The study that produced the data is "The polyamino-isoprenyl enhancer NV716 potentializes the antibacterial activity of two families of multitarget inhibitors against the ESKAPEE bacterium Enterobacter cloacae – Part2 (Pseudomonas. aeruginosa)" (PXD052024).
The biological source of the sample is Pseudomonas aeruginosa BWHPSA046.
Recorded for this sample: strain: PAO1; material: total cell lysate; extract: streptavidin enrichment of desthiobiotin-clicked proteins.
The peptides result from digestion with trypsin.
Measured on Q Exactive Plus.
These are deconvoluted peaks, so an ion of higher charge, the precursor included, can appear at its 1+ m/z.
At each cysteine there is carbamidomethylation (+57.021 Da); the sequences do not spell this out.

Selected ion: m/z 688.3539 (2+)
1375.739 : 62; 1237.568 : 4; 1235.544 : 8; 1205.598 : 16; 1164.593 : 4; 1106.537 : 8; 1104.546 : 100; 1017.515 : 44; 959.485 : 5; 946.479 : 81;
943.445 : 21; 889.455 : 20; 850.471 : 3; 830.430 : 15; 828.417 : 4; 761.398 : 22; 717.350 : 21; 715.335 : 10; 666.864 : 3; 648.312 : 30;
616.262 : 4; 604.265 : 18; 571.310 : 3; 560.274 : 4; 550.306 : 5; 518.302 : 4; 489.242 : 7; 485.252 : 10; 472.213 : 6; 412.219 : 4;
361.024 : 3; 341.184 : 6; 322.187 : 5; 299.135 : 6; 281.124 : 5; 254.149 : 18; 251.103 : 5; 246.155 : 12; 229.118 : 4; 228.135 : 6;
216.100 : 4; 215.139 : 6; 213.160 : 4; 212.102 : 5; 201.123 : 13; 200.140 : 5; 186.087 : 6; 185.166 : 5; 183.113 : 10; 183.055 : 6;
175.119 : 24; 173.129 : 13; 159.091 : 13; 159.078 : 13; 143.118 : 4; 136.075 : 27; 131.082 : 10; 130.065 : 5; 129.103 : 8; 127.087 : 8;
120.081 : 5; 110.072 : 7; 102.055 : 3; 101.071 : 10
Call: ASISAGQIYYFR
Confidence: 55%
Close rivals: ASLSAGQIYYFR (40%)
Measured neutral mass: 1374.693 Da
Identified fragments (best match): 1104.546 is y(9); 946.479 is y(7); 1017.515 is y(8); 648.312 is y(4); 136.075 is immonium Y; 175.119 is y(1); 761.398 is y(5); 889.455 is y(6); 254.149 is b(3)-H2O; 201.123 is internal SI; 173.129 is internal SI-CO; 159.078 is b(2); 101.071 is immonium Q; 183.113 is internal SI-H2O; 485.252 is y(3); 131.082 is a(2); 186.087 is internal GQ; 341.184 is b(4)-H2O; 120.081 is immonium F; 322.187 is y(2); 412.219 is b(5)-H2O; 216.100 is internal SAG